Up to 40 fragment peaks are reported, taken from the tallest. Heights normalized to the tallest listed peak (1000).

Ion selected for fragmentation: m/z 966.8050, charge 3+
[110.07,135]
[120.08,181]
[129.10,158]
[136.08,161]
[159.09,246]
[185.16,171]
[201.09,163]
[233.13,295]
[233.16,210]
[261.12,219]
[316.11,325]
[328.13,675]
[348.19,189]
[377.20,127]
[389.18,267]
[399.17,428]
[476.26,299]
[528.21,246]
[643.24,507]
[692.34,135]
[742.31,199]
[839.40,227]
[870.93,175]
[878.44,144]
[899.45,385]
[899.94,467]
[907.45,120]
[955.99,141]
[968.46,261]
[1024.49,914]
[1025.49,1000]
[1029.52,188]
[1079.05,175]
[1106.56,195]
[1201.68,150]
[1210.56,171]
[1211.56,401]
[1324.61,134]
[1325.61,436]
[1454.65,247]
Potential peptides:
  C(pyrocam)LAAEDVVFIGPDTHAIQAMGDKIESK - 0.40
Peak identities:
| m/z | ion |
|---|---|
| 110.07 | immonium H |
| 120.08 | immonium F |
| 129.10 | y1-18 |
| 316.11 | AED internal |
| 328.13 | b3 |
| 399.17 | b4 |
| 476.26 | y4 |
| 528.21 | b5 |
| 643.24 | b6 |
| 742.31 | b7 |
| 870.93 | y16^2 |
| 899.45 | y17^2 |
| 899.94 | y17^2+i |
| 907.45 | y8 |
| 955.99 | y18^2 |
| 1029.52 | y19^2 |
| 1079.05 | y20^2 |
| 1106.56 | y10 |
| 1324.61 | b25-17^2 |

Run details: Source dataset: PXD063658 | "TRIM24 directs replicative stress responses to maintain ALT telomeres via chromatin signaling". Sample organism: Homo sapiens. The sample: material: cells; extract: streptavidin pull-down of biotinylated proteins. Cleavage enzyme: trypsin. Instrument: Orbitrap Fusion Lumos; fragmentation: HCD.